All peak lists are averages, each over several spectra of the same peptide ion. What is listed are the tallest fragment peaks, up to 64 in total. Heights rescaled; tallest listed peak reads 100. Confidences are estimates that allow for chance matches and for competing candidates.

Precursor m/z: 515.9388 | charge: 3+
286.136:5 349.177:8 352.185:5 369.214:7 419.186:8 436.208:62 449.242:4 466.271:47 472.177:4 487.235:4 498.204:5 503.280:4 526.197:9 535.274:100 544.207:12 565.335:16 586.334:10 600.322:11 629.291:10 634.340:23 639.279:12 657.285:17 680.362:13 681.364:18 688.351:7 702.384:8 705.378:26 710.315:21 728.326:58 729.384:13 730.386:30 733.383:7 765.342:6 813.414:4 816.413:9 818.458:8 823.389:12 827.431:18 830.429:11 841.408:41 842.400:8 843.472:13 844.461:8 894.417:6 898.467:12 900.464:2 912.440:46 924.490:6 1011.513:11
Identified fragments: {"349.18": "y(3)", "436.21": "y(4)", "535.27": "y(5)", "634.34": "y(6)", "705.38": "y(7)", "818.46": "y(8)", "544.21": "b(4)", "657.29": "b(5)", "728.33": "b(6)", "841.41": "b(7)", "912.44": "b(8)", "1011.51": "b(9)", "419.19": "y(4)-NH3", "688.35": "y(7)-NH3", "526.20": "b(4)-H2O", "639.28": "b(5)-H2O", "710.32": "b(6)-H2O", "823.39": "b(7)-H2O", "629.29": "a(5)", "813.41": "a(7)", "842.40": "b(7) isotope"}
Likeliest peptide: EYNHLALAVVSSSR
How sure: confident
Also possible: none found
Mods: none; Molecular formula: C67H108N20O22; Share of listed intensity explained: 62%; Backbone bonds with an ion: 8 of 13; Order taken from the database: E1-H4, S12-R14

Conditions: This sample is of Zea mays origin. Fragmentation technique: CID.